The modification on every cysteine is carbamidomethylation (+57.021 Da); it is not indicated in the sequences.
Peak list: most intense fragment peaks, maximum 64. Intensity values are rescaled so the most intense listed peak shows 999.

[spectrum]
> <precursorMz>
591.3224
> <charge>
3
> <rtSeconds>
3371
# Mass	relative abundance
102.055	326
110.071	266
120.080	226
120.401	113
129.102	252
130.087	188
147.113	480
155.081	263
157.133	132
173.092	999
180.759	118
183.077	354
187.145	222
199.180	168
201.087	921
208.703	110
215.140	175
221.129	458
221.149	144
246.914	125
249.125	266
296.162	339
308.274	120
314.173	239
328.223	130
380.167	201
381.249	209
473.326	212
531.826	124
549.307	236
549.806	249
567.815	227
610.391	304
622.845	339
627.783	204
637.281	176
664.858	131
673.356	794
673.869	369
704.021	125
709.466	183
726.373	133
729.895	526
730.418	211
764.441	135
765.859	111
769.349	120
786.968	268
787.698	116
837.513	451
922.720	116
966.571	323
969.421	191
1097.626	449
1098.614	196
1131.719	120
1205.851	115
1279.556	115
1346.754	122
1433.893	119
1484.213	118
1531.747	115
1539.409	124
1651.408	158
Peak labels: {"y1 +K": 147.113, "y4 +RGI": 473.326, "y7 +QVH": 837.513, "y9^2 +ME": 549.307, "y11^2 +TF": 673.356, "y12^2 +L": 729.895, "b2 +EA": 201.087, "b3 +L": 314.173, "y1-H2O": 129.102, "y1-NH3": 130.087, "b2-H2O": 183.077, "b3-H2O": 296.162, "a1": 102.055, "a2": 173.092, "LT-CO internal": 187.145, "LT internal": 215.140, "TF-CO internal": 221.129, "TF internal": 249.125, "LLT internal": 328.223, "TFM internal": 380.167, "Imm-H": 110.071, "Imm-F": 120.080, "y9^2 isotope": 549.806}
Top hit: EALLTFMEQVHRGIK
Confidence in the match: 0.99
Next best: none found
Mods: none
Chemical formula: C79H130N22O22S
Calculated mass: 1770.9451 Da
Precursor mass error: +0.2 ppm
Matched intensity: 54%
Cleavages seen: 7 of 14
Order not fixed by the main ion series: E1-A2, T5-F6, M7-E8, Q9-H11, R12-I14

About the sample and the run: The sample under study is from Homo sapiens. Proteins were proteolysed with trypsin. Spectra were acquired by HCD fragmentation.